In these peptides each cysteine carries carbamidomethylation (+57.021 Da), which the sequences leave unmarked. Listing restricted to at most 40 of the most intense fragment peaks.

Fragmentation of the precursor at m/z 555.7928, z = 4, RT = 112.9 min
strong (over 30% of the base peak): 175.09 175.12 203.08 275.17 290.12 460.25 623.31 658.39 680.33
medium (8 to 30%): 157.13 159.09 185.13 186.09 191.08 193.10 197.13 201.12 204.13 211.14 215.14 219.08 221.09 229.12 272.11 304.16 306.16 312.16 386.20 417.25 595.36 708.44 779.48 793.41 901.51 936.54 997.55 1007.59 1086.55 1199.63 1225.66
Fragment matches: {"157.13": "AI-CO internal", "175.09": "a2", "185.13": "AI internal", "186.09": "GQ internal", "191.08": "MS-CO internal", "193.10": "GY-CO internal", "201.12": "ID-CO internal", "203.08": "b2", "204.13": "y2", "211.14": "PL internal", "219.08": "MS internal", "221.09": "GY internal", "229.12": "ID internal", "272.11": "b3-H2O", "275.17": "y3", "290.12": "b3", "312.16": "y6^2+", "386.20": "y4-NH3", "460.25": "y5", "623.31": "y6", "680.33": "y7", "793.41": "y8", "1086.55": "b10", "1199.63": "b11"}
Putative peptide: AMSMAIDRPLLVEIGYGQAGK, 99%
Chemical formula: C97H162N26O29S2
Theoretical neutral mass: 2219.1442 Da
Backbone bonds with an ion: 10 of 20
Precursor neutral mass: 2219.142 Da
Order taken from the database: A1-M2, M4-L10, V12-E13, G17-Q18, G20-K21

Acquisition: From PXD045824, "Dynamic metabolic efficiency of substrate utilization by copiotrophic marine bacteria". The study's record names Alteromonas macleodii and Ruegeria pomeroyi DSS-3. Sample details: strain: DSS-3; material: cells; medium: acetate. For digestion, trypsin was used. Instrument = Orbitrap Fusion.